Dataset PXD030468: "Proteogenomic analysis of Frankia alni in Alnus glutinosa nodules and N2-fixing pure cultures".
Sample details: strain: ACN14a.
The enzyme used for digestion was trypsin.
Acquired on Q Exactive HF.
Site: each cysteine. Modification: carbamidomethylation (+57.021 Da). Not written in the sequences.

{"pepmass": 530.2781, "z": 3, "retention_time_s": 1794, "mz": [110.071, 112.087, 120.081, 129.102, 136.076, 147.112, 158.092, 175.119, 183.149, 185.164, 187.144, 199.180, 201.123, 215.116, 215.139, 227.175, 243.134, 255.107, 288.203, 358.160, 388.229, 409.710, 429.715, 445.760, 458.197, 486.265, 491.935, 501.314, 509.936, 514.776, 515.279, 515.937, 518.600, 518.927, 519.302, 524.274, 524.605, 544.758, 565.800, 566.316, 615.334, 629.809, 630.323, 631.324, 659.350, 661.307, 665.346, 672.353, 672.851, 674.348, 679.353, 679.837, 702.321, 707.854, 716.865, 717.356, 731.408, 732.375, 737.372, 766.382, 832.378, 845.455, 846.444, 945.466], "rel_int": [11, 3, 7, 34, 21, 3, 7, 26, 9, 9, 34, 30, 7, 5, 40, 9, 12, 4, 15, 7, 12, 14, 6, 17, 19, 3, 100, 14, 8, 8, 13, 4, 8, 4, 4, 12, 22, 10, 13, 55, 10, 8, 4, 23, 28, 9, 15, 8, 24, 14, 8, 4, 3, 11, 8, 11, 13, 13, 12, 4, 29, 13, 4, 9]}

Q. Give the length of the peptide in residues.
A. Residue count: 14.

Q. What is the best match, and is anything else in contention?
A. DRGEPFRTEIGVGR
Match confidence: very high
Other candidates: none close

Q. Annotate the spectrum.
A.
* 175.119 = y1
* 388.229 = y4
* 501.314 = y5
* 731.408 = y7
* 566.316 = y10^2
* 659.350 = y12^2
* 491.935 = y13^3
* 458.197 = b4
* 702.321 = b6
* 429.715 = b7^2
* 544.758 = b9^2
* 629.809 = b11^2
* 679.353 = b12^2
* 707.854 = b13^2
* 158.092 = y1-NH3
* 215.116 = y2-NH3
* 255.107 = b2-NH3
* 524.274 = p-H2O^3
* 524.605 = p-NH3^3
* 631.324 = internal PFRTE
* 112.087 = imm R-NH3
* 120.081 = imm F